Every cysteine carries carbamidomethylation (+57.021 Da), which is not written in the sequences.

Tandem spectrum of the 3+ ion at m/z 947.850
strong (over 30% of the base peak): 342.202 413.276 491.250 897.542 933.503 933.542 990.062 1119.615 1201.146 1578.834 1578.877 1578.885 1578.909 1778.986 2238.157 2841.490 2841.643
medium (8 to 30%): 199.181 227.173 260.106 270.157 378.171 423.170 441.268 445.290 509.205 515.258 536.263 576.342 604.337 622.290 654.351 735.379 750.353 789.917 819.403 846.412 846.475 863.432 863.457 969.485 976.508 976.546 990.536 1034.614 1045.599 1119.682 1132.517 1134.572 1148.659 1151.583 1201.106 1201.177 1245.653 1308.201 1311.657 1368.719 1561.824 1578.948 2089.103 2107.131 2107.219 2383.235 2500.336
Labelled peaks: 897.542 (y8), 1034.614 (y9 +H), 1148.659 (y10 +N), 1368.719 (y12 +GY), 1578.877 (y14 +PL), 846.475 (y15²⁺ +L), 1778.986 (y16 +S), 933.503 (y17²⁺ +S), 990.062 (y18²⁺ +I), 2107.131 (y19 +Q), 2238.157 (y20 +M), 1119.615 (y20²⁺), 1201.146 (y21²⁺ +Y), 2500.336 (y22 +V), 1308.201 (y23²⁺ +D), 227.173 (b2 +LL), 342.202 (b3 +D), 441.268 (b4 +V), 604.337 (b5 +Y), 735.379 (b6 +M), 863.432 (b7 +Q), 976.508 (b8 +I), 1561.824 (y14-NH3), 2089.103 (y19-H2O), 2383.235 (y21-H2O), 846.412 (b7-NH3), 1245.653 (b11-H2O), 199.181 (a2), 413.276 (a4), 576.342 (a5), 260.106 (int. MQ), 423.170 (int. YMQ), 491.250 (int. LDVY), 509.205 (int. DVYM)
Best candidate: LLDVYMQISSLPLGYNHPELINLAK
Confidence: 0.99
Alternatives: nothing close
Mods: none | Molecular formula: C131H209N31O37S | Calculated mass: 2840.5146 Da | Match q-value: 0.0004 | From protein: (S)-3-amino-2-methylpropionate transaminase (A0A0K0EAS7) | Protein positions: 79-103 | Residues whose order the peaks leave open: P12-L13, G14-Y15, P18-K25

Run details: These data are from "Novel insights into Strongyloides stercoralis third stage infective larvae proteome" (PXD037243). In terms of species, the sample is from Strongyloides stercoralis. Sample details: material: infective third-stage larvae (iL3); time: 3 days agar plate culture; extract: RapiGest SF in TEAB lysate, tryptic digest. Proteolysis: trypsin. The data come from TripleTOF 5600.